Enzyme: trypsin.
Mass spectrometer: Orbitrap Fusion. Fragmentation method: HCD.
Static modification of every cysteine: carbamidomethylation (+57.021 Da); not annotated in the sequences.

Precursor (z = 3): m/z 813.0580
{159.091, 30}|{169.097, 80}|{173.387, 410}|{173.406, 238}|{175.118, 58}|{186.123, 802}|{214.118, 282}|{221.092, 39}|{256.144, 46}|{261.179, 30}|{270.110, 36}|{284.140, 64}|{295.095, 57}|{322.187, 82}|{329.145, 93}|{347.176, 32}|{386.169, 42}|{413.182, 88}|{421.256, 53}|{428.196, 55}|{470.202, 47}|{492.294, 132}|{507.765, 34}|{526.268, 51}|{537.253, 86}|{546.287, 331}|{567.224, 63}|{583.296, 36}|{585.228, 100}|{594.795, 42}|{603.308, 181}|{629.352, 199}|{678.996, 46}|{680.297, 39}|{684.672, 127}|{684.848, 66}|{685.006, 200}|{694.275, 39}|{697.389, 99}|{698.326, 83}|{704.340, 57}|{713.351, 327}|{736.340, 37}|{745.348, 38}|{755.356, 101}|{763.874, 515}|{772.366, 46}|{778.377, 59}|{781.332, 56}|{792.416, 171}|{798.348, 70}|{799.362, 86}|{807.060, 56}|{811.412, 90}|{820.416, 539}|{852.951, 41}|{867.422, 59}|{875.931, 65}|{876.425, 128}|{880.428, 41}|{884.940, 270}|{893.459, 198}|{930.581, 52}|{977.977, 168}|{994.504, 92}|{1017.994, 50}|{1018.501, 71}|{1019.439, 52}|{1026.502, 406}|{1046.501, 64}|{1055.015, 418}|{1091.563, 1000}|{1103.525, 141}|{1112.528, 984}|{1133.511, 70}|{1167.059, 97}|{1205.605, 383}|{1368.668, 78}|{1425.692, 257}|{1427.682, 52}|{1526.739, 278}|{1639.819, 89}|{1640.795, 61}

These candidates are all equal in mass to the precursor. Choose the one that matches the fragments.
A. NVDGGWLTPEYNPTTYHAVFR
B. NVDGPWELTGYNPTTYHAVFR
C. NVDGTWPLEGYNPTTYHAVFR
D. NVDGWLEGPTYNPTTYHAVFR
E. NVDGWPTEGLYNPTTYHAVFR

B, that is, NVDGPWELTGYNPTTYHAVFR.

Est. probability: 0.99
Peak annotations: y9 (1091.563), y19++ (1112.528), a2 (186.123), y14++ (820.416), y13++ (763.874), y18++ (1055.015), y17++ (1026.502), y10 (1205.605), y9++ (546.287), y12++ (713.351), b2 (214.118), y13 (1526.739), y15++ (884.940), y12 (1425.692), y5 (629.352), y7 (893.459), y10++ (603.308), y6 (792.416), y16++ (977.977), y19-H2O++ (1103.525), y4 (492.294), y15-H2O++ 13C (876.425), y13-NH3++ (755.356), b3 (329.145), y8 (994.504), y14-H2O++ (811.412), y14 (1639.819), internal-PWE (413.182), y2 (322.187), y11 (1368.668), y17-NH3++ 13C (1018.501), b7 (798.348), y15-H2O++ (875.931), internal-PW (284.140), y18-NH3++ (1046.501), y1 (175.118), y12-H2O++ (704.340), p-H2O+++ (807.060), y3 (421.256), internal-PWEL (526.268), y17-NH3++ (1017.994), internal-GPWE (470.202), internal-PW-CO (256.144), y10-NH3++ (594.795), b4 (386.169), internal-GY (221.092), internal-DGP (270.110), imm(W) (159.091)